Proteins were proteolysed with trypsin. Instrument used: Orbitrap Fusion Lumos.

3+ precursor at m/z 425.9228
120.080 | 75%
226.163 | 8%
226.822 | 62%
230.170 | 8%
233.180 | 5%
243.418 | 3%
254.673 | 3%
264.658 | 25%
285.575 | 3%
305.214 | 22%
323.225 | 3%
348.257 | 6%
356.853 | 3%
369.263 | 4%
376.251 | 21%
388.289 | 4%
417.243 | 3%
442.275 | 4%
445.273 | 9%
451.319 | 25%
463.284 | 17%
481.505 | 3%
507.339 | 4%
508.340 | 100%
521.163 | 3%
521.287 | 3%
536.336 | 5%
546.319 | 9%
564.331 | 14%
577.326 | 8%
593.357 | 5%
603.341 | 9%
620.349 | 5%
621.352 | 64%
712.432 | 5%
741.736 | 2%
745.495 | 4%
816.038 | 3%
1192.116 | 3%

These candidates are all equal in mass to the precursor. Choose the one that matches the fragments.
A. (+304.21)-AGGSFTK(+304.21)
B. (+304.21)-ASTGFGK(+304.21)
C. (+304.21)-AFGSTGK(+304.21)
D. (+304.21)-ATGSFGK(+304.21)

Best fit: B
b and y ions matched in the spectrum: 4 for A, 9 for B, 5 for C and 6 for D.

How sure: very strong
Assigned peaks: [(508.340, "y2"), (120.080, "imm(F)"), (621.352, "b4"), (451.319, "y1"), (305.214, "intact tag"), (376.251, "b1"), (463.284, "b2"), (564.331, "b3"), (445.273, "b2-H2O"), (546.319, "b3-H2O"), (603.341, "b4-H2O"), (226.163, "y1^2"), (348.257, "a1"), (712.432, "y4"), (593.357, "a4"), (536.336, "a3"), (254.673, "y2^2")]